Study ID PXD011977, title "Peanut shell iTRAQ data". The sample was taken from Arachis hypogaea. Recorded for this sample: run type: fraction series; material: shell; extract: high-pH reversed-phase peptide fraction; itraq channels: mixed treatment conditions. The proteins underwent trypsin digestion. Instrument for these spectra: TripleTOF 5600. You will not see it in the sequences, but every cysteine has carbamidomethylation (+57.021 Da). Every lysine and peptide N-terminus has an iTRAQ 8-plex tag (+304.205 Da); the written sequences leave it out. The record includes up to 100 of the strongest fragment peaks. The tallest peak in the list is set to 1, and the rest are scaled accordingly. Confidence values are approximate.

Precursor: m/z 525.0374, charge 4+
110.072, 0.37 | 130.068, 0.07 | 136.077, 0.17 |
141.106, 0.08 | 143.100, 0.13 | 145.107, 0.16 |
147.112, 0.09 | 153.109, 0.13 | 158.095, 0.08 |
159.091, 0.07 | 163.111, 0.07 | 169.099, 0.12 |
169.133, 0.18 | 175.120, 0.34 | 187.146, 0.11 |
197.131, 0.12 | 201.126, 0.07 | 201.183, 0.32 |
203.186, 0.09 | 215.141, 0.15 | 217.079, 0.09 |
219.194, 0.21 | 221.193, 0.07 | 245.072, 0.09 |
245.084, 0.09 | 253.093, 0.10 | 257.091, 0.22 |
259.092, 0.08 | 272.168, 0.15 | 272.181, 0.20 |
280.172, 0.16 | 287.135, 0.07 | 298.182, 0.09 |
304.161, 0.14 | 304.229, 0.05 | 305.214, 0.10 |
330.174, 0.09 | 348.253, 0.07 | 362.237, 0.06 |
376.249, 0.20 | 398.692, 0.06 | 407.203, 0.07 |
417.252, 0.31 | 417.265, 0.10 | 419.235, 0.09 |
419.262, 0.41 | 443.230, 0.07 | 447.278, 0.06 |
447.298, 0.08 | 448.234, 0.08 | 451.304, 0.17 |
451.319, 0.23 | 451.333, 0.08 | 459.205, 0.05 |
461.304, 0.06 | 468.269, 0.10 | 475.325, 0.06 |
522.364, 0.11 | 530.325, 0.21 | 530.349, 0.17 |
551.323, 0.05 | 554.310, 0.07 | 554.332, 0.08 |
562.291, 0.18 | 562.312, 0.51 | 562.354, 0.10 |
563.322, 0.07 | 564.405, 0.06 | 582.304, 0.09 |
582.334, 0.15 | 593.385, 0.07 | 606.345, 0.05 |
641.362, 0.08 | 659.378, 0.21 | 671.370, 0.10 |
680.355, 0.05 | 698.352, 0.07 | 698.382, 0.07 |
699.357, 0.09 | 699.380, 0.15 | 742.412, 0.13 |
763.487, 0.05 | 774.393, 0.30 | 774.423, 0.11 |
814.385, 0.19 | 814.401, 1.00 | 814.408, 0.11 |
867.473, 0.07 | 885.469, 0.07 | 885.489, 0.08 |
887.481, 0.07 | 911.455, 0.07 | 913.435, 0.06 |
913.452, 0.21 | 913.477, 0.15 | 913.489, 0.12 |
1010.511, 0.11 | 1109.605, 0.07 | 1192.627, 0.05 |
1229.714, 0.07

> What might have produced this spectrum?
{"AADHDVPVTLDEIIER": "99%"}

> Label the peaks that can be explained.
Imm-H at 110.07 | y(1)-17 at 158.10 | y(1) at 175.12 | y(2)-17 at 287.14 | y(2) at 304.16 | intact tag at 305.21 | a(1) at 348.25 | b(1) at 376.25 | b(5)-18^2+ at 398.69 | y(3) at 417.25 | b(6)-18^2+ at 448.23 | internal TLDE at 459.21 | y(4) at 530.33 | b(3) at 562.31 | y(5)-18 at 641.36 | y(5) at 659.38 | b(4) at 699.38 | y(6) at 774.39 | b(5) at 814.40 | a(6) at 885.47 | y(7) at 887.48 | b(6) at 913.48 | b(7) at 1010.51 | b(8) at 1109.61 | b(9)-18 at 1192.63

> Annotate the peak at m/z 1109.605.
Assignment for m/z 1109.605: b(8), i.e. the first 8 residues (AADHDVPV), charge 1+.

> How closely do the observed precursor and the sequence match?
The m/z should be 525.0337 in theory, so the error is +7.1 ppm.

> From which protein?
Phosphoribosylaminoimidazole-succinocarboxamide synthase, chloroplastic (Ahy_B01g055939, A0A445AXK9), residues 577 to 592.